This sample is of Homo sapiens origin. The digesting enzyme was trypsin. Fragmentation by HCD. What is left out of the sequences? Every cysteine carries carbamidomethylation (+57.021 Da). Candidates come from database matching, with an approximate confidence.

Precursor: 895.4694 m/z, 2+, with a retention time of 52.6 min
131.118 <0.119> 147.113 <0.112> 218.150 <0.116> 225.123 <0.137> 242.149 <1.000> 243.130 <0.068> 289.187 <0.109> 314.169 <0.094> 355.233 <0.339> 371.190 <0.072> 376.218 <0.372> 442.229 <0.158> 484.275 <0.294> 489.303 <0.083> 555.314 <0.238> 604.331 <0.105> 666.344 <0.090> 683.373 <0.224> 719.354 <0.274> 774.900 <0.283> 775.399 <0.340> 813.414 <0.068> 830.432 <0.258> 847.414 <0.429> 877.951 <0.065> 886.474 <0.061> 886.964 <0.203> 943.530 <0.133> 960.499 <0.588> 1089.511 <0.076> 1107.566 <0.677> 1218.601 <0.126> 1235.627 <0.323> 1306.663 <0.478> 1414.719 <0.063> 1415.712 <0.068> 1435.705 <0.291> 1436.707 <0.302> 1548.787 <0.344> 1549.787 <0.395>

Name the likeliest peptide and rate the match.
{"LQLEAQFLQDDISAAK": "99%"}

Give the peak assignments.
y1 (147.113), y2 (218.150), y3 (289.187), y4 (376.218), y5 (489.303), y6 (604.331), y7 (719.354), y8 (847.414), y9 (960.499), y10 (1107.566), y11 (1235.627), y12 (1306.663), y13 (1435.705), y14 (1548.787), y14 2+ (774.900), b2 (242.149), b3 (355.233), b4 (484.275), b5 (555.314), b6 (683.373), b7 (830.432), b8 (943.530), b12 (1414.719), y11-NH3 (1218.601), b2-NH3 (225.123), b6-NH3 (666.344), b7-NH3 (813.414), precursor-NH3 2+ (886.964), int. LEA (314.169), int. QLE (371.190), int. QLEA (442.229), y14 2+ isotope (775.399), b12 isotope (1415.712), y13 isotope (1436.707), y14 isotope (1549.787)

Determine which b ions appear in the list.
b2, b3, b4, b5, b6, b7, b8 and b12.

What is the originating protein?
Filensin (BFSP1, Q12934), residues 158 to 173.

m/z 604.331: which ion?
The annotation at m/z 604.331 is y6, which stands for the last 6 residues (DISAAK), charge 1+.